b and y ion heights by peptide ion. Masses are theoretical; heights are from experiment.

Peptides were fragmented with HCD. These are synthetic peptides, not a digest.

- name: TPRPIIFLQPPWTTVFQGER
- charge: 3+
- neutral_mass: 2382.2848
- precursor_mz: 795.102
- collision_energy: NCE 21
#peak_mz,Relative,label
413.253,3.00,b7^2
469.795,7.00,b8^2
533.824,11.00,b9^2
582.350,4.00,b10^2
636.310,4.00,y5
659.333,100.00,y11^2
678.430,4.00,b6
723.362,1.00,y12^2
723.916,1.00,b12^2
735.378,2.00,y6
774.440,2.00,b13^2
825.498,7.00,b7
836.426,2.00,y7
874.498,1.00,b15^2
937.474,2.00,y8
938.582,4.00,b8
1066.641,37.01,b9
1220.606,6.00,y10
1317.659,13.00,y11

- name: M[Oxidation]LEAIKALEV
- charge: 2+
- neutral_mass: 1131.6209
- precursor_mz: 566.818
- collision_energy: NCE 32
#peak_mz,Relative,label
118.086,100.00,y1
261.127,94.82,b2
390.169,74.02,b3
461.206,33.76,b4
508.278,35.06,b9^2
559.345,61.04,y5
574.291,27.27,b5
672.429,28.56,y6
743.466,38.96,y7
773.423,29.86,b7
872.509,76.61,y8
886.507,49.34,b8

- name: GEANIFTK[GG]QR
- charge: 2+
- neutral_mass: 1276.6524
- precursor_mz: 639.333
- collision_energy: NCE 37
#peak_mz,Relative,label
175.119,12.00,y1
187.071,35.01,b2
258.108,11.00,b3
303.178,8.00,y2
372.151,7.00,b4
397.219,1.00,y5^2
485.235,3.00,b5
545.315,12.00,y3
646.363,38.99,y4
793.432,100.00,y5
906.516,23.00,y6
1020.559,14.00,y7
1091.596,8.00,y8

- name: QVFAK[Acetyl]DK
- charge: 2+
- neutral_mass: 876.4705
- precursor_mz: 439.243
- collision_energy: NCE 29
#peak_mz,Relative,label
147.113,11.00,y1
228.134,8.00,b2
262.140,23.00,y2
325.679,23.00,y5^2
432.245,50.00,y3
503.282,66.99,y4
650.351,100.00,y5
731.372,3.00,b6
749.419,6.00,y6

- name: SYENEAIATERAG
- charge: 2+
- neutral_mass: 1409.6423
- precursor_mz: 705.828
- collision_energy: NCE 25
#peak_mz,Relative,label
251.103,34.01,b2
303.178,7.00,y3
380.145,15.00,b3
432.220,13.00,y4
494.188,7.00,b4
533.268,35.01,y5
580.781,6.00,y11^2
604.305,100.00,y6
623.231,18.99,b5
632.794,6.00,b11^2
662.312,3.00,y12^2
694.268,14.00,b6
717.389,50.98,y7
788.426,50.98,y8
807.352,11.00,b7
878.389,4.00,b8
917.469,12.00,y9
1031.512,30.00,y10
1160.554,17.00,y11

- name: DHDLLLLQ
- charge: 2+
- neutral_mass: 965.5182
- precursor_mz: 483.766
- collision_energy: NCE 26
#peak_mz,Relative,label
147.076,77.98,y1
253.093,4.00,b2
260.160,28.00,y2
354.190,2.00,b6^2
368.120,7.00,b3
373.245,1.00,y3
481.204,23.00,b4
594.288,60.01,b5
707.372,100.00,b6
820.456,34.01,b7

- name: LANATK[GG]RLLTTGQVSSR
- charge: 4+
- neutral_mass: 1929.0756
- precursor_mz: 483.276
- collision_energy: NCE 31
#peak_mz,Relative,label
175.095,2.00,y3^2
175.119,11.00,y1
185.128,17.00,b2
224.629,5.00,y4^2
262.151,11.00,y2
299.171,9.00,b3
349.183,100.00,y3
370.208,4.00,b4
435.251,1.00,b7^2
448.251,71.00,y4
471.256,1.00,b5
474.759,4.00,y9^2
491.793,3.00,b8^2
544.644,2.00,y14^3
548.335,6.00,b9^2
576.310,9.00,y5
598.859,5.00,b10^2
606.338,1.00,y16^3
609.352,1.00,y11^2
633.331,9.00,y6
649.383,3.00,b11^2
677.894,6.00,b12^2
730.421,1.00,y12^2
734.379,4.00,y7
741.923,5.00,b13^2
780.944,5.00,y13^2
816.463,2.00,y14^2
835.427,4.00,y8
869.495,2.00,b7
982.579,4.00,b8
1095.663,5.00,b9

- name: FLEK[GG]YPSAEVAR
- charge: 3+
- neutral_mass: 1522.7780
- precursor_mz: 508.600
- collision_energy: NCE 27
#peak_mz,Relative,label
175.119,6.00,y1
246.156,8.00,y2
261.160,31.01,b2
273.156,2.00,y5^2
316.672,1.00,y6^2
345.224,21.00,y3
365.198,77.00,y7^2
390.202,8.00,b3
398.205,3.00,b5^2
446.730,10.00,y8^2
474.267,34.01,y4
490.248,7.00,b7^2
525.766,1.00,b8^2
545.304,50.00,y5
567.799,9.00,y9^2
590.288,1.00,b9^2
632.340,85.01,b4
688.862,8.00,y11^2
729.389,100.00,y7
795.404,32.01,b5
892.452,21.00,y8
979.488,1.00,b7
1050.526,1.00,b8

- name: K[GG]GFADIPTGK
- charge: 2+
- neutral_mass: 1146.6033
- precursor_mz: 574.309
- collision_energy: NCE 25
#peak_mz,Relative,label
147.113,3.00,y1
204.134,10.00,y2
300.167,16.00,b2
305.182,7.00,y3
402.235,100.00,y4
447.235,24.00,b3
515.319,39.99,y5
518.272,12.00,b4
630.346,18.01,y6
633.299,32.01,b5
701.383,30.00,y7
746.383,70.02,b6
843.436,4.00,b7
848.451,37.99,y8
905.473,26.00,y9
944.484,7.00,b8
1001.505,3.00,b9